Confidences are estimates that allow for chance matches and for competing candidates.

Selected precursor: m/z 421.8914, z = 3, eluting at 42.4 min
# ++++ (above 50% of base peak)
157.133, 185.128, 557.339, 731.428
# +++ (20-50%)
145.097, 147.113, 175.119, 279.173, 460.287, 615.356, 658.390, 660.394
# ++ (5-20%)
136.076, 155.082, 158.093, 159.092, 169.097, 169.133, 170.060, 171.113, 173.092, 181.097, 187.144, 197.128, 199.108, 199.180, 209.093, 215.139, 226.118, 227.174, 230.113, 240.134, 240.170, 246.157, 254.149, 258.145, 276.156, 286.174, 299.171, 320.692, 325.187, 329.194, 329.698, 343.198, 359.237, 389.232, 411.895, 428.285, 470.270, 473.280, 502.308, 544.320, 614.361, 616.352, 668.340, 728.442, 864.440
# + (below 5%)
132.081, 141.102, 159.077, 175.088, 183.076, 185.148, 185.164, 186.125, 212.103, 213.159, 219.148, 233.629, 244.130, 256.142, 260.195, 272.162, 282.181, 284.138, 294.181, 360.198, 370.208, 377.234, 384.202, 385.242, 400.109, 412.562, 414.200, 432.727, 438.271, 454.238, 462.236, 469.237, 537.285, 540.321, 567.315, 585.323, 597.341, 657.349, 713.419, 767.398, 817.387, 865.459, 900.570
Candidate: TAGGIPVMAHPGR
Match confidence: probable, 90%
Other contenders: none
Mods: none; Molecular formula: C54H90N18O15S; Monoisotopic mass: 1262.6554 Da; Protein match: Metal-dependent phosphoesterase (PHP family) (Rmet_1064, Q1LPH6); Residues: 228-240; Species: Cupriavidus metallidurans; Observed mass: 1262.652 Da
Explained peaks: 175.119 = y1 +R | 329.194 = y3 +PG | 233.629 = y4 2+ +H | 537.285 = y5 +A | 767.398 = y7 +VM | 384.202 = y7 2+ | 864.440 = y8 +P | 432.727 = y8 2+ | 173.092 = b2 +TA | 230.113 = b3 +G | 158.093 = y1-NH3 | 155.082 = b2-H2O | 212.103 = b3-H2O | 145.097 = a2

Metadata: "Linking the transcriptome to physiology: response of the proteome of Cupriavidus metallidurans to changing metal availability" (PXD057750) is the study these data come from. In terms of species, the sample is from Cupriavidus metallidurans CH34. The digest was prepared with trypsin. The mass spectrometer used was Orbitrap Exploris 480, with HCD as the fragmentation method.